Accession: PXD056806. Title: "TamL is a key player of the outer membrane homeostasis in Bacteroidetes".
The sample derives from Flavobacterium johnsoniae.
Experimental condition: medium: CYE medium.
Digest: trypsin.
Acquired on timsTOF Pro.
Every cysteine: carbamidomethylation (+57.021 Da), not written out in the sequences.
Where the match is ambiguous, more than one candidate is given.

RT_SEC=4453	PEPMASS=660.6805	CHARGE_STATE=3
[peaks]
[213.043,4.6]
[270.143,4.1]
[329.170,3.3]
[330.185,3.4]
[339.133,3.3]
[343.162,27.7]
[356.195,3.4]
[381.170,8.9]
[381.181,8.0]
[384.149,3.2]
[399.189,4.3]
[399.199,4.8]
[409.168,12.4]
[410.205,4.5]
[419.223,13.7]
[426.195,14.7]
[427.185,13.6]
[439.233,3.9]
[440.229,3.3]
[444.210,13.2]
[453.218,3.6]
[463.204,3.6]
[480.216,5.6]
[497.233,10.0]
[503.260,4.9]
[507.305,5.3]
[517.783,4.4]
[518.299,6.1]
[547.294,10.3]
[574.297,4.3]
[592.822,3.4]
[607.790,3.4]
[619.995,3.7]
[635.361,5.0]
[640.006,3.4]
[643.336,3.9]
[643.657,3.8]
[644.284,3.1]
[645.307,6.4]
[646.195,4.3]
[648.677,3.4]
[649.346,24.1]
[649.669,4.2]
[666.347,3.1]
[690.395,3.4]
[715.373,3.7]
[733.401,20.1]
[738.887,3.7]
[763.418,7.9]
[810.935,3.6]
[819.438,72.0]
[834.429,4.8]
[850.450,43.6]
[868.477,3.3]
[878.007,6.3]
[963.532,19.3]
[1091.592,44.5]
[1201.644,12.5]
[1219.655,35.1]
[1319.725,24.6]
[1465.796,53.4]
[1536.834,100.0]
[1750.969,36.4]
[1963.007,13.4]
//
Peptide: NDLTAFVQGAISQQGFKR
Est. probability: 75%
Competing matches: DNLTAFVQGAISQQGFKR (confidence 10%)
Annotated peaks under the best match:
507.305 y4
635.361 y5
763.418 y6
850.450 y7
963.532 y8
517.783 y9²⁺
1091.592 y10
1219.655 y11
1465.796 y13
733.401 y13²⁺
1536.834 y14
819.438 y15²⁺
1750.969 y16
343.162 b3
444.210 b4
1201.644 y11-H2O
810.935 y15-NH3²⁺
426.195 b4-H2O
427.185 b4-NH3
497.233 b5-H2O
356.195 int(VQGA)